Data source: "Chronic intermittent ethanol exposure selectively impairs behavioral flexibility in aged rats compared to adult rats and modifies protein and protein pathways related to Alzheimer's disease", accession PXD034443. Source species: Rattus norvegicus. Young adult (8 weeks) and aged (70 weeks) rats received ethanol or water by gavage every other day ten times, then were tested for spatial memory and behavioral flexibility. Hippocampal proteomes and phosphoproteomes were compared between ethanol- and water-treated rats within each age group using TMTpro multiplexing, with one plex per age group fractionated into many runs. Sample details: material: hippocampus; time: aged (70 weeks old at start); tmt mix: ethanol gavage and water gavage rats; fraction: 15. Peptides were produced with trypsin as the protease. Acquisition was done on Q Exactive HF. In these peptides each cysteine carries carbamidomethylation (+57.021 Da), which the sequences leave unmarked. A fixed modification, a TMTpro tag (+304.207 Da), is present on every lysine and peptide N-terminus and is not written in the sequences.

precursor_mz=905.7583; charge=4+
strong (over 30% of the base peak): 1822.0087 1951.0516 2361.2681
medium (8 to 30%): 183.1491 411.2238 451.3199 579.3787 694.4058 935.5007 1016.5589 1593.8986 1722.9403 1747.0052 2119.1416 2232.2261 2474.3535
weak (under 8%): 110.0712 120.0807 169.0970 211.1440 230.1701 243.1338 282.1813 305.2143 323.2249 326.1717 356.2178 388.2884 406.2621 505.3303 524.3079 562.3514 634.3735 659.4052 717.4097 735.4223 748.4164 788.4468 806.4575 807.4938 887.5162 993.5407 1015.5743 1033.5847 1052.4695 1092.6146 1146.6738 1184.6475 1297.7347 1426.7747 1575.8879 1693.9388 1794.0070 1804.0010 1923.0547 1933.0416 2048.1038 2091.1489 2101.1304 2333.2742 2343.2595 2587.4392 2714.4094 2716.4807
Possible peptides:
1. TVETAEPEKEVEPALELLEPIDQK: 0.99
Modifications: only the fixed ones
Elemental formula: C143[13C]21H270N30[15N]6O53
Calculated mass: 3619.0066 Da
Error: -0.7 ppm
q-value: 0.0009
Protein match: Rab GDP dissociation inhibitor alpha (Gdi1, P50398)
Taxon: Rattus norvegicus
Measured neutral mass: 3619.004 Da
Order taken from the database: P7-K9
Peak identities: internal PA (169.0970); internal PI-CO (183.1491); internal PI (211.1440); internal LE (243.1338); internal PAL (282.1813); whole tag (305.2143); internal VEP (326.1717); internal LEL (356.2178); b1 (406.2621); internal EPAL (411.2238); y1 (451.3199); b2 (505.3303); internal PALEL (524.3079); y2-NH3 (562.3514); y2 (579.3787); b3 (634.3735); internal PEK (659.4052); y3 (694.4058); b4-H2O (717.4097); b4 (735.4223); b5-H2O (788.4468); b5 (806.4575); y4 (807.4938); y5-NH3 (887.5162); b6 (935.5007); y6-H2O (1015.5743); y6-NH3 (1016.5589); y6 (1033.5847); y7 (1146.6738); b9-H2O (1575.8879); b9 (1593.8986); b10 (1722.9403); a11 (1794.0070); b11-H2O (1804.0010); b11 (1822.0087); a12 (1923.0547); b12-H2O (1933.0416); b12 (1951.0516); b13 (2048.1038); a14 (2091.1489); b14-H2O (2101.1304); b14 (2119.1416); b15 (2232.2261); a16 (2333.2742); b16-H2O (2343.2595); b16 (2361.2681); b17 (2474.3535); b18 (2587.4392); b19 (2716.4807)